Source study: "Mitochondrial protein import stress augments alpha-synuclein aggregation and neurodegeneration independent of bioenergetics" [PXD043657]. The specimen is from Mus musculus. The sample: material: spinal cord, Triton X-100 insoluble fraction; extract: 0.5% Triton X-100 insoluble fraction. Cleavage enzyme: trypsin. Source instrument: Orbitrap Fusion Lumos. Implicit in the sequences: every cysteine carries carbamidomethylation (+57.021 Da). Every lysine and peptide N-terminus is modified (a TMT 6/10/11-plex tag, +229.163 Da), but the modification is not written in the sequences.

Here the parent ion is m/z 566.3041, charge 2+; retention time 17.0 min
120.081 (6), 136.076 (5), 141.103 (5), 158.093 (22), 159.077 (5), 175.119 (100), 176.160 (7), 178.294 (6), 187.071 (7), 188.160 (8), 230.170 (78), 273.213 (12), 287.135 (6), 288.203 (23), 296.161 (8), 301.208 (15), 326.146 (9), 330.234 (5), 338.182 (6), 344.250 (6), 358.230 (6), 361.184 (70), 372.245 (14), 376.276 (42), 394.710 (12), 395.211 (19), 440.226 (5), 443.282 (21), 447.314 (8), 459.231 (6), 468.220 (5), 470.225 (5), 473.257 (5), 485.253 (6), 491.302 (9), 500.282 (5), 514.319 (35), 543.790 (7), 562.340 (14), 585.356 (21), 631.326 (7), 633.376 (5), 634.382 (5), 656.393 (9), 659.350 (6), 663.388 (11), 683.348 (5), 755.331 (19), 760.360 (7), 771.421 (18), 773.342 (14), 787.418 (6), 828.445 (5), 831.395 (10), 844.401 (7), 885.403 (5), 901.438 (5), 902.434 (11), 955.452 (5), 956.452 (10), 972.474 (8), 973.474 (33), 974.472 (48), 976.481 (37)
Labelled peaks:
y1 175.119
y3 361.184
y8 760.360
y9 831.395
b1 301.208
b2 372.245
b3 443.282
b4 514.319
b5 585.356
b6 656.393
b7 771.421
b8 828.445
y1-NH3 158.093
y2-NH3 287.135
a1 273.213
a2 344.250
intact tag 230.170
Candidates, best first:
* AAAAAADGER (0.99)
PTMs: only the fixed ones
Theoretical neutral mass: 1130.5883 Da
Precursor error: +4.7 ppm
Matched intensity: 47%
Cleavages seen: 9 of 9
From protein: FMR1 autosomal homolog 2 (Fxr2, A0A991EKZ2)
Location: 6-15
Order taken from the database: none